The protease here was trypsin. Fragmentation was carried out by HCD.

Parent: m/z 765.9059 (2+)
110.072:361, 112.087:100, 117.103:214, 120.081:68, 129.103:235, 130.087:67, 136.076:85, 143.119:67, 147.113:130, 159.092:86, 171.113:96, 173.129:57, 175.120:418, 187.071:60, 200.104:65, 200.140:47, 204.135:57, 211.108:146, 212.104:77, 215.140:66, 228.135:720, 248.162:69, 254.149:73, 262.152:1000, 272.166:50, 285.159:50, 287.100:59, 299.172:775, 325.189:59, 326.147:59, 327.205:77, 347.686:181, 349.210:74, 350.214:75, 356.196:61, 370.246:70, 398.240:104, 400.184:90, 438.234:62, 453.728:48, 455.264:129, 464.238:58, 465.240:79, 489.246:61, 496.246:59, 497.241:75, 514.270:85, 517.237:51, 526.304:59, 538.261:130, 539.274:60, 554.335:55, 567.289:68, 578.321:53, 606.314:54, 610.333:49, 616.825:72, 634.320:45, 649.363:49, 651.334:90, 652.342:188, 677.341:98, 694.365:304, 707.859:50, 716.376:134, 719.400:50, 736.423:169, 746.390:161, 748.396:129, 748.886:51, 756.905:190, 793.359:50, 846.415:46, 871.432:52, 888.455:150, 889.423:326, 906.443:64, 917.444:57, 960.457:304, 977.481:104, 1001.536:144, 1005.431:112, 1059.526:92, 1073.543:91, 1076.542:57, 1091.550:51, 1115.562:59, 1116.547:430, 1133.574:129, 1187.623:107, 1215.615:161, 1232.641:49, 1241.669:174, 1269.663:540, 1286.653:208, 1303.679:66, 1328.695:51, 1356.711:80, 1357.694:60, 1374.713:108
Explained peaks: 175.120 is y1 +R, 262.152 is y2 +S, 538.261 is y4 +FE, 694.365 is y5 +R, 906.443 is y7 +PD, 453.728 is y7++, 977.481 is y8 +A, 489.246 is y8++, 1076.542 is y9 +V, 1133.574 is y10 +G, 567.289 is y10++, 1232.641 is y11 +V, 616.825 is y11++, 1303.679 is y12 +A, 652.342 is y12++, 716.376 is y13++ +Q, 228.135 is b2 +VQ, 299.172 is b3 +A, 398.240 is b4 +V, 455.264 is b5 +G, 554.335 is b6 +V, 1269.663 is b12, 677.341 is y5-NH3, 889.423 is y7-NH3, 960.457 is y8-NH3, 1059.526 is y9-NH3, 1115.562 is y10-H2O, 1116.547 is y10-NH3, 1215.615 is y11-NH3, 1286.653 is y12-NH3, 707.859 is y13-NH3++, 211.108 is b2-NH3, 438.234 is b5-NH3, 200.140 is a2, 370.246 is a4, 1241.669 is a12, 756.905 is parent-H2O++, 143.119 is int AV-CO, 171.113 is int AV, 200.104 is int QA, 325.189 is int GVAP, 327.205 is int AVGV, 356.196 is int QAVG, 112.087 is immonium R-NH3, 120.081 is immonium F
Best hit: VQAVGVAPDRFESR, 99%
Chemical formula: C66H107N21O21; Theoretical neutral mass: 1529.7950 Da; Precursor error: +1.4 ppm; Cleavages seen: 11 of 13; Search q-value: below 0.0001; Measured neutral mass: 1529.797 Da; Residues the ladder does not order: P8-D9, F11-E12